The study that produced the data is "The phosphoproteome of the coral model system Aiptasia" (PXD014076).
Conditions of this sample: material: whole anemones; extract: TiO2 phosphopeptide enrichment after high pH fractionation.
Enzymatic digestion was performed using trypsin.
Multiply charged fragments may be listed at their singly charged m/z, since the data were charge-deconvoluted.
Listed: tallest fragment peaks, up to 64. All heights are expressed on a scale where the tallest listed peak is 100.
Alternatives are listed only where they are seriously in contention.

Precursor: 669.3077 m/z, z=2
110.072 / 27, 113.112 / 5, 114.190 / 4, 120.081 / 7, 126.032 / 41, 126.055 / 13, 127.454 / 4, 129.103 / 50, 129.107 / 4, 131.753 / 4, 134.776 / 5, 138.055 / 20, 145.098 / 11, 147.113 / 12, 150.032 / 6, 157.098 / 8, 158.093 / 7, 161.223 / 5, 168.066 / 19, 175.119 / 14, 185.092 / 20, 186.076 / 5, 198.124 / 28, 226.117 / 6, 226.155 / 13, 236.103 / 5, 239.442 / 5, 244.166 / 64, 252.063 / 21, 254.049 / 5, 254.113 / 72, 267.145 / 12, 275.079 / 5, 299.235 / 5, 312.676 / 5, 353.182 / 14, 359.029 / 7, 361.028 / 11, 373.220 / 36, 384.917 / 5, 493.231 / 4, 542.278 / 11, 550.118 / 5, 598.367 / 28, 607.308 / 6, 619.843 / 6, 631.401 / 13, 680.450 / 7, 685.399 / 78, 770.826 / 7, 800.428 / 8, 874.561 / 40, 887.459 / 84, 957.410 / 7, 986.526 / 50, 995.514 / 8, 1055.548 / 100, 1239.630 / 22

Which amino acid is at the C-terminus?
Arginine, i.e. R.

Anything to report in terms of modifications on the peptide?
Yep: phosphorylation on S3.

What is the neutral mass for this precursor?
It is 1336.601 Da, since (m/z − 1.00728) × 2 gives that value.

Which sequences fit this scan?
SPS(ph)VSDSPKPTR
Confidence: very strong

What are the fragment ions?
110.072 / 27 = unknown, 113.112 / 5 = unknown, 114.190 / 4 = unknown, 120.081 / 7 = unknown, 126.032 / 41 = unknown, 126.055 / 13 = unknown, 127.454 / 4 = unknown, 129.103 / 50 = unknown, 129.107 / 4 = unknown, 131.753 / 4 = unknown, 134.776 / 5 = unknown, 138.055 / 20 = unknown, 145.098 / 11 = unknown, 147.113 / 12 = unknown, 150.032 / 6 = unknown, 157.098 / 8 = a(2)+, 158.093 / 7 = y(1)-NH3+, 161.223 / 5 = unknown, 168.066 / 19 = unknown, 175.119 / 14 = y(1)+, 185.092 / 20 = b(2)+, 186.076 / 5 = unknown, 198.124 / 28 = unknown, 226.117 / 6 = unknown, 226.155 / 13 = int. PK, 236.103 / 5 = unknown, 239.442 / 5 = unknown, 244.166 / 64 = unknown, 252.063 / 21 = unknown, 254.049 / 5 = unknown, 254.113 / 72 = b(3)-H3PO4+, 267.145 / 12 = unknown, 275.079 / 5 = unknown, 299.235 / 5 = unknown, 312.676 / 5 = unknown, 353.182 / 14 = b(4)-H3PO4+, 359.029 / 7 = unknown, 361.028 / 11 = unknown, 373.220 / 36 = y(3)+, 384.917 / 5 = unknown, 493.231 / 4 = unknown, 542.278 / 11 = unknown, 550.118 / 5 = unknown, 598.367 / 28 = y(5)+, 607.308 / 6 = unknown, 619.843 / 6 = unknown, 631.401 / 13 = unknown, 680.450 / 7 = unknown, 685.399 / 78 = y(6)+, 770.826 / 7 = unknown, 800.428 / 8 = y(7)+, 874.561 / 40 = unknown, 887.459 / 84 = y(8)+, 957.410 / 7 = unknown, 986.526 / 50 = y(9)+, 995.514 / 8 = unknown, 1055.548 / 100 = y(10)-H3PO4+, 1239.630 / 22 = unknown

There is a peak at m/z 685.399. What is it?
m/z 685.399 represents y(6)+, namely the last 6 residues (SPKPTR), charge 1+.

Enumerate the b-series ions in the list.
b2.

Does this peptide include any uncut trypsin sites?
Count: 0.